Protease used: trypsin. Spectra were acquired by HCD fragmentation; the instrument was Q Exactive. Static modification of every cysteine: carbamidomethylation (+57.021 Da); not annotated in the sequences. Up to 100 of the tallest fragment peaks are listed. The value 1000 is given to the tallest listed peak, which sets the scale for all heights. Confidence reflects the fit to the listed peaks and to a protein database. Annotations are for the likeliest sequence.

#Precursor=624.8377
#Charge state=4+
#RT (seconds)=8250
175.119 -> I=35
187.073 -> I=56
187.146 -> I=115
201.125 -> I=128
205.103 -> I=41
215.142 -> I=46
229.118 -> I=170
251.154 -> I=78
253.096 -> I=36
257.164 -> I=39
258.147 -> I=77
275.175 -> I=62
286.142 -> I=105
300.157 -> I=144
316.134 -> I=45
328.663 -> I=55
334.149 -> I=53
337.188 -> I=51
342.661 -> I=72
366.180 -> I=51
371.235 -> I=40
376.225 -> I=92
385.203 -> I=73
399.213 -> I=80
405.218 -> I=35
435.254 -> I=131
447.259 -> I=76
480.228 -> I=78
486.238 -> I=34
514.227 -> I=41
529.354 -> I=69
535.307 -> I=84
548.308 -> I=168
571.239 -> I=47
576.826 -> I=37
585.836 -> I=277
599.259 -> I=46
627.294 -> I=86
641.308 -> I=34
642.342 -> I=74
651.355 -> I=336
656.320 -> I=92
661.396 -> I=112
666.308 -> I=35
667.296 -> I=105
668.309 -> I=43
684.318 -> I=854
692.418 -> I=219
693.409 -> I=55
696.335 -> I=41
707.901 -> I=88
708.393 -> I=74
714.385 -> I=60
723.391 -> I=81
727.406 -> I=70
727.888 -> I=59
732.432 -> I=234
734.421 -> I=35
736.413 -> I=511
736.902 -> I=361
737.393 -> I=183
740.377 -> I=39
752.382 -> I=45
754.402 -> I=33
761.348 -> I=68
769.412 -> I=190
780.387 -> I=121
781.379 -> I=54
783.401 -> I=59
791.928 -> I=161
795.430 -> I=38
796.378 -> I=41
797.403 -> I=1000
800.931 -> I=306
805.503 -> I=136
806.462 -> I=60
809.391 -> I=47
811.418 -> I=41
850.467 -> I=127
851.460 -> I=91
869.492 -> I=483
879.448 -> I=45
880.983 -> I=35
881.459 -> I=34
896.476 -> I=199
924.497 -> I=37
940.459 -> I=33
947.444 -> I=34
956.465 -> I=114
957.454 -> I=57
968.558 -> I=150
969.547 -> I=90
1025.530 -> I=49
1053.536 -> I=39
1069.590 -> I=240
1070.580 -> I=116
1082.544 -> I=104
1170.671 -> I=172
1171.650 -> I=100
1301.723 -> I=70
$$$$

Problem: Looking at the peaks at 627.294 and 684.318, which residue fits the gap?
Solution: The spacing comes out at 57.024. That corresponds to glycine (G), residue mass 57.021.

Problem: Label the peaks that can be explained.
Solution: [(275.175, "y2 +QK"), (376.225, "y3 +T"), (447.259, "y4 +A"), (548.308, "y5 +T"), (661.396, "y6 +I"), (732.432, "y7 +A"), (869.492, "y8 +H"), (435.254, "y8^2"), (968.558, "y9 +V"), (1069.590, "y10 +T"), (535.307, "y10^2"), (1170.671, "y11 +T"), (585.836, "y11^2"), (1301.723, "y12 +M"), (651.355, "y12^2"), (707.901, "y13^2 +L"), (736.413, "y14^2 +G"), (800.931, "y15^2 +E"), (850.467, "y16^2 +V"), (251.154, "b2 +IH"), (366.180, "b3 +D"), (480.228, "b4 +N"), (627.294, "b5 +F"), (684.318, "b6 +G"), (342.661, "b6^2"), (797.403, "b7 +I"), (399.213, "b7^2"), (896.476, "b8 +V"), (1082.544, "b10 +EG"), (1025.530, "b19^2"), (257.164, "y2-H2O"), (258.147, "y2-NH3"), (576.826, "y11-H2O^2"), (642.342, "y12-H2O^2"), (727.406, "y14-H2O^2"), (727.888, "y14-NH3^2"), (791.928, "y15-H2O^2"), (666.308, "b6-H2O"), (667.296, "b6-NH3"), (334.149, "b6-NH3^2"), (780.387, "b7-NH3"), (879.448, "b8-NH3"), (656.320, "a6"), (769.412, "a7"), (187.073, "internal EG"), (187.146, "internal IT-CO"), (201.125, "internal TV"), (215.142, "internal IT"), (253.096, "internal HD"), (286.142, "internal VEG"), (300.157, "internal EGL")]

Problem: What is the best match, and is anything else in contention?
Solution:
#1 IHDNFGIVEGLMTTVHAITATQK: 0.99

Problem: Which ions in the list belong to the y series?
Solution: y2, y3, y4, y5, y6, y7, y8, y9, y10, y11, y12, y13, y14, y15 and y16.

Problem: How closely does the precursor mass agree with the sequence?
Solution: Calculated m/z 624.8283 implies an error of +15.0 ppm.

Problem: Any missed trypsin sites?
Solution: None.